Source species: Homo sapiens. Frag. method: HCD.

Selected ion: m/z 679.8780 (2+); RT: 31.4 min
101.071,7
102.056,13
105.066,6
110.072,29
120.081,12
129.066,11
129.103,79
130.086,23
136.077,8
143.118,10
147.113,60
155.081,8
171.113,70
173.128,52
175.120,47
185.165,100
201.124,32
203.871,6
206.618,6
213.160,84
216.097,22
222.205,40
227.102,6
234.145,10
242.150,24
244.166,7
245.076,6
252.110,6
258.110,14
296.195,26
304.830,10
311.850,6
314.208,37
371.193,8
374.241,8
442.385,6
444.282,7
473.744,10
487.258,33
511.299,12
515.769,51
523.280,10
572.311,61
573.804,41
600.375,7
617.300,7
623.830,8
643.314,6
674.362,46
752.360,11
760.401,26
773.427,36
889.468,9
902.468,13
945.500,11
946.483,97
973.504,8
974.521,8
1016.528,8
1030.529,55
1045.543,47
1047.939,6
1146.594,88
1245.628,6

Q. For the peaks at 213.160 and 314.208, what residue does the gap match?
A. The gap comes to 101.048. The residue that fits is threonine (T), residue mass 101.048.

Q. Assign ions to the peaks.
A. 102.056 = imm E, 129.103 = y1-H2O, 130.086 = y1-NH3, 147.113 = y1, 173.128 = int VT-CO, 185.165 = a2, 201.124 = int VT, 213.160 = b2, 234.145 = y2, 296.195 = b3-H2O, 314.208 = b3, 444.282 = y4, 473.744 = y8^2+, 523.280 = y9^2+, 573.804 = y10^2+, 600.375 = y5, 760.401 = y6, 889.468 = y7, 946.483 = y8, 1045.543 = y9, 1146.594 = y10

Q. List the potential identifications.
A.
1. IVTVGEC[Carbamidomethyl]RPLSK	0.99

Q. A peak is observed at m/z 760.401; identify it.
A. What appears at m/z 760.401 is y6, namely the last 6 residues (CRPLSK), charge 1+.

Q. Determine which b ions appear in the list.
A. b2 and b3.

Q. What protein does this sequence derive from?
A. Small ribosomal subunit protein uS17 (RPS11, P62280), residues 125 to 136.